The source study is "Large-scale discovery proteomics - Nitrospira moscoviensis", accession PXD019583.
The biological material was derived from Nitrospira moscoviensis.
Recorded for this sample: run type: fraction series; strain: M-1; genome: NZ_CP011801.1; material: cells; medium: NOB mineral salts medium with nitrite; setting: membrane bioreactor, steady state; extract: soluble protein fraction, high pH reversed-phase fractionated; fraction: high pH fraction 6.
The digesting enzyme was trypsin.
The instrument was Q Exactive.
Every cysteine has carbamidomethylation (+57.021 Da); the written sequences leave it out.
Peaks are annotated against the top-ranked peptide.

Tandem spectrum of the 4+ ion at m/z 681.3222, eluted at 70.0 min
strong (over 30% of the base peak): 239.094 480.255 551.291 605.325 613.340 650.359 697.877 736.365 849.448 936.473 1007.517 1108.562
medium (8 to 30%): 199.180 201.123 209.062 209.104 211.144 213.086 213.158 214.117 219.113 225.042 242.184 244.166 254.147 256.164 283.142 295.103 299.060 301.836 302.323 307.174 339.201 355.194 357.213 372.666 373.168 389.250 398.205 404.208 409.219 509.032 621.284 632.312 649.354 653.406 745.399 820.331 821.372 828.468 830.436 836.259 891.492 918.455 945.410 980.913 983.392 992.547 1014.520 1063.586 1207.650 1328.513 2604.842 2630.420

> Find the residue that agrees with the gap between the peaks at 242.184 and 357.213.
That is a gap of 115.029, so it matches aspartate (D) (residue mass 115.027).

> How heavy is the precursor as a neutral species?
2721.260 Da, the result of (m/z minus 1.00728) times 4.

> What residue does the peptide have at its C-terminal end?
R, arginine.

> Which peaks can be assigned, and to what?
{"214.117": "int(AAA)", "242.184": "b2", "339.201": "b3-18", "357.213": "b3", "409.219": "y3", "480.255": "y4", "551.291": "y5", "649.354": "y13^2+", "650.359": "y6", "697.877": "y14^2+", "820.331": "b7", "891.492": "y9", "983.392": "b8", "992.547": "y10", "1063.586": "y11", "1328.513": "b11"}

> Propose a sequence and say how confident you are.
1. IKDCDGMYMVDPPHATGALVAAAYR, near certain, 99%

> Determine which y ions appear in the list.
y3, y4, y5, y6, y9, y10, y11, y13 and y14.

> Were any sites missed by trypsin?
1 (after K2).

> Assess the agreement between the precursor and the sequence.
The theoretical value, m/z 681.3251, yields a relative error of -4.3 ppm.

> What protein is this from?
Thiamine thiazole synthase (thi4, A0A0K2G8T3), residues 100 to 124.